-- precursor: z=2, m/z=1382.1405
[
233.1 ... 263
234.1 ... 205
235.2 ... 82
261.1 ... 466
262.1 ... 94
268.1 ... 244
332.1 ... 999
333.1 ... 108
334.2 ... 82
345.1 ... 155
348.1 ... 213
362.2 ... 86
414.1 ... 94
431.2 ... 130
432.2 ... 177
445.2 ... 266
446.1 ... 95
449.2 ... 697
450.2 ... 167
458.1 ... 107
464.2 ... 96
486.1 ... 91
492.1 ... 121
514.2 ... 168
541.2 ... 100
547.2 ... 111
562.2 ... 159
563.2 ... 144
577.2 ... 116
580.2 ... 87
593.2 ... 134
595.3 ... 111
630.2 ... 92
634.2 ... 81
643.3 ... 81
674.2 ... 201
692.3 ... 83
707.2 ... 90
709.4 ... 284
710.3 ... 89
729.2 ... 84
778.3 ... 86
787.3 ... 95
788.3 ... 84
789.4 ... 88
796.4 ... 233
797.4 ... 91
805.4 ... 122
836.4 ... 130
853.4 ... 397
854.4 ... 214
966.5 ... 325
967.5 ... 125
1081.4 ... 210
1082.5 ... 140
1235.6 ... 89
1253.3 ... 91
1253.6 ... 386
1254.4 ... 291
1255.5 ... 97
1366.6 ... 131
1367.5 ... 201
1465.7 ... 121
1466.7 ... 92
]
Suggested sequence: M[+15.9949]IALC[+57.0215]TTC[+57.0215]MAEVIGDDLGSFITNSK
Reliability: very strong
Elemental formula: C115H191N29O41S4
Theoretical neutral mass: 2762.2635 Da
Error: +1.1 ppm
Peak identities:
233.1 a2
234.1 y2
261.1 b2
332.1 b3
348.1 y3
431.2 y4-H2O
432.2 y4-NH3
445.2 b4
446.1 b4 isotope
449.2 y4
450.2 y4 isotope
562.2 y5
577.2 a5
692.3 y6-NH3
709.4 y6
710.3 y6 isotope
789.4 b7-H2O
796.4 y7
797.4 y7 isotope
836.4 y8-NH3
853.4 y8
854.4 y8 isotope
966.5 y9
1081.4 y10 or b9-NH3
1235.6 y12-H2O
1253.6 y12
1254.4 y12 isotope
1366.6 y13
1465.7 y14
1466.7 y14 isotope

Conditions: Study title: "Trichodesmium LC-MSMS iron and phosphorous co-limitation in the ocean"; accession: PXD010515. The sample analysed here came from Trichodesmium erythraeum IMS101. Recorded for this sample: strain: IMS101. Cleavage enzyme: trypsin. Data acquired on Orbitrap Fusion. Fragment masses are of low resolution, good to about 0.5 m/z.